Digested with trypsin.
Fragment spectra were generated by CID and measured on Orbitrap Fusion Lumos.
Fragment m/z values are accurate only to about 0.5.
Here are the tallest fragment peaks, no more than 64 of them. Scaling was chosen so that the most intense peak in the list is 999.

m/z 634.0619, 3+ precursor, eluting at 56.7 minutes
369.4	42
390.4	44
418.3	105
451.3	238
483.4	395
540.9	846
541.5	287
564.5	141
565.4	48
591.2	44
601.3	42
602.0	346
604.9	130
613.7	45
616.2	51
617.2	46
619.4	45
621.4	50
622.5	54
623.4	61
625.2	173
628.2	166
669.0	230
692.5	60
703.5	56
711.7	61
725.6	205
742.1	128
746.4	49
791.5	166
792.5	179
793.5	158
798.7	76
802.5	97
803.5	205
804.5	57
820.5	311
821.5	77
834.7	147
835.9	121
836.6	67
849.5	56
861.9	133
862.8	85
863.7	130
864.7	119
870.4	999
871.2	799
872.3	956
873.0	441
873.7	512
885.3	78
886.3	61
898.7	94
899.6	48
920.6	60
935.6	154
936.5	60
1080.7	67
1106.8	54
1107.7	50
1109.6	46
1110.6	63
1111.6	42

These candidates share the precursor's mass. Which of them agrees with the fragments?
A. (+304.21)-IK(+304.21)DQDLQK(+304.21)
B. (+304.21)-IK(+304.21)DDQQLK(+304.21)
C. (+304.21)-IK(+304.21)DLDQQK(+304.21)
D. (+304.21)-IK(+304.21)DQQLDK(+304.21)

Candidate B, (+304.21)-IK(+304.21)DDQQLK(+304.21).

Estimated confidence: 0.99
Fragment annotation:
* 390.4 = a1
* 418.3 = b1
* 451.3 = y1
* 483.4 = b3²⁺
* 540.9 = b4²⁺
* 564.5 = y2
* 565.4 = y2+i
* 604.9 = b5²⁺
* 628.2 = p-H2O³⁺
* 669.0 = b6²⁺
* 692.5 = y3
* 725.6 = b7²⁺
* 742.1 = y7²⁺
* 803.5 = y4-NH3
* 804.5 = y4-NH3+i
* 820.5 = y4
* 821.5 = y4+i
* 935.6 = y5
* 936.5 = y5+i
* 1080.7 = b4